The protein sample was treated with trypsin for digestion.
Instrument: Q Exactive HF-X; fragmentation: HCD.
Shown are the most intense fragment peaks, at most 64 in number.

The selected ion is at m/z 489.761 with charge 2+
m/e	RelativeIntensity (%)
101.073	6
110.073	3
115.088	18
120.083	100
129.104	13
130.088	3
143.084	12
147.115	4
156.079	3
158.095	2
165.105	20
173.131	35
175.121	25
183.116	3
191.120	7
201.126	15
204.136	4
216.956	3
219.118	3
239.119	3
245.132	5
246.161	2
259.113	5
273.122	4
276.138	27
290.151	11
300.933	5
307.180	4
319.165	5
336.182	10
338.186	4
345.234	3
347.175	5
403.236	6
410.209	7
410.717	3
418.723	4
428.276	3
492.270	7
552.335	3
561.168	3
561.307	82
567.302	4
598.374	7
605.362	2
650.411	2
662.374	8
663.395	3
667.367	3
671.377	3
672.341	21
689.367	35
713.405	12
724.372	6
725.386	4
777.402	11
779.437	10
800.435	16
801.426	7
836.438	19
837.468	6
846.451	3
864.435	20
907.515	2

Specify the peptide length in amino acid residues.
9 residues long.

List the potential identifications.
#1 AAFQASIDR: firm, 99%

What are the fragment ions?
imm(Q) at 101.073, a2 at 115.088, imm(F) at 120.083, b2 at 143.084, y1-NH3 at 158.095, y1 at 175.121, AF-CO internal at 191.120, AF internal at 219.118, y2-NH3 at 273.122, FQ internal at 276.138, b3 at 290.151, y6-H2O++ at 336.182, AFQ internal at 347.175, y3 at 403.236, y7-NH3++ at 410.209, y7++ at 418.723, y5 at 561.307, b7-NH3 at 672.341, b7 at 689.367, y7 at 836.438
Probably mixed in: ISDGLM(+15.99)VAR (2+, m/z 489.26): b2 at 201.126, y2 at 246.161, y4 at 492.270, y6 at 662.374, y7 at 777.402, y8 at 864.435